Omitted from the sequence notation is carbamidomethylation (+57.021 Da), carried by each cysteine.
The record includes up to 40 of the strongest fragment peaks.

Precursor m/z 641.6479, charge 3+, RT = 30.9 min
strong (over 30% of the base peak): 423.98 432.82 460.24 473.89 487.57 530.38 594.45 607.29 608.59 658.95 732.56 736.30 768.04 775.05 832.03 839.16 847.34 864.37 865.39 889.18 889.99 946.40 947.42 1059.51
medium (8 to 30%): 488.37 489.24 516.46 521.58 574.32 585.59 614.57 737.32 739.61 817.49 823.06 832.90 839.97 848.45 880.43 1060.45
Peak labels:
460.24 y4
607.29 y5
736.30 y6
864.37 y7
432.82 y7++
489.24 y8++
739.61 y12++
775.05 y13++
574.32 b5
817.49 b7
946.40 b8
473.89 b8++
1059.51 b9
530.38 b9++
594.45 b10++
658.95 b11++
732.56 b12++
768.04 b13++
832.03 b14++
889.18 b15++
823.06 b14-H2O++
737.32 y6 M+1
865.39 y7 M+1
947.42 b8 M+1
1060.45 b9 M+1
Best candidate: KVFAQNEEIQEM[+15.9949]AQNK, very strong
Mods: oxidation on M12
Formula: C81H131N23O29S
Calculated mass: 1921.9204 Da
Mass error: +0.8 ppm
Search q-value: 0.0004
Protein: Anterior gradient protein 3 (AGR3, Q8TD06)
Protein's organism: Homo sapiens
Precursor neutral mass: 1921.922 Da

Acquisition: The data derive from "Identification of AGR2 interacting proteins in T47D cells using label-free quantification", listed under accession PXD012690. The sample material stems from Homo sapiens. Sample details: strain: T47D; material: cell lysate pull-down eluate; medium: DMEM high glucose with 10% fetal bovine serum. Enzyme: trypsin. Spectra were acquired by CID fragmentation; the instrument was LTQ Orbitrap Velos. Fragment masses are of low resolution, good to about 0.5 m/z.